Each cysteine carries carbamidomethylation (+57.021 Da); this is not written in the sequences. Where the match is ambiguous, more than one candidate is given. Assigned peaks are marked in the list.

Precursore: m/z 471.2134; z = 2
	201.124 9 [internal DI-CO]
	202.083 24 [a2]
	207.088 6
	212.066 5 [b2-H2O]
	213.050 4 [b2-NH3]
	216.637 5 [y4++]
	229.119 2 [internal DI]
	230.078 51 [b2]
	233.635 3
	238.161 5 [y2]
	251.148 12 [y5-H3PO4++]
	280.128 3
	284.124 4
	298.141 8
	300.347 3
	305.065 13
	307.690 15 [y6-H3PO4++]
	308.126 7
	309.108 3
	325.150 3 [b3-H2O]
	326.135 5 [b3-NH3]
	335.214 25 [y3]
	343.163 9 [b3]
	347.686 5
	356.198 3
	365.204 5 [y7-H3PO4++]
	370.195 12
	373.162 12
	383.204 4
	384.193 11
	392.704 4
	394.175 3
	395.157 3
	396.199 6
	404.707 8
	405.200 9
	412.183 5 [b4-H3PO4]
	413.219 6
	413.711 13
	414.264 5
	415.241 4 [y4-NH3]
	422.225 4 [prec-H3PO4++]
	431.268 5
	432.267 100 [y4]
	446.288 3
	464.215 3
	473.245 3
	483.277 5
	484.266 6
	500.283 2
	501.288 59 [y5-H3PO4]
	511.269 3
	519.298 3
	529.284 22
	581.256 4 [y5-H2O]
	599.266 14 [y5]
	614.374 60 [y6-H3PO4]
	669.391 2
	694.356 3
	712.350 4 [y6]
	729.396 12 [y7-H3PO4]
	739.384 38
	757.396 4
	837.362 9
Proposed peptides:
- NDIS(+79.97)PPGR(+6.02) (99%)
PTMs: phosphorylation on S4 and a heavy SILAC label on R8
Molecular formula: C29[13C]6H59N12O16P
From protein: DNA excision repair protein ERCC-6-like (ERCC6L, Q2NKX8)
Observed mass: 940.412 Da
Order not shown by the fragments: N1-D2, G7-R8

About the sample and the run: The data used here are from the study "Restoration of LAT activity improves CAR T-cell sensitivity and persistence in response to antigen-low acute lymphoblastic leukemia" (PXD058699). The sample material stems from Homo sapiens. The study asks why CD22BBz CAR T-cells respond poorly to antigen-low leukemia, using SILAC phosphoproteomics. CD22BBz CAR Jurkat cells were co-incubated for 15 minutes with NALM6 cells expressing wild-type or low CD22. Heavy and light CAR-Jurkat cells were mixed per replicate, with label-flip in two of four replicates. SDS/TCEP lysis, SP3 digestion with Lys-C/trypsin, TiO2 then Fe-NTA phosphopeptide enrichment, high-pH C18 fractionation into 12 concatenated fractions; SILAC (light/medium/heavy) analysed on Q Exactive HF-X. Sample conditions: strain: Jurkat (CD22BBz CAR clone) co-incubated with NALM6; material: cells; time: 15 min co-incubation; extract: phosphopeptides (TiO2 and Fe-NTA enrichment); fraction: high pH fraction 6. Proteolysis was carried out with trypsin. Instrument and fragmentation method: Q Exactive HF-X, HCD.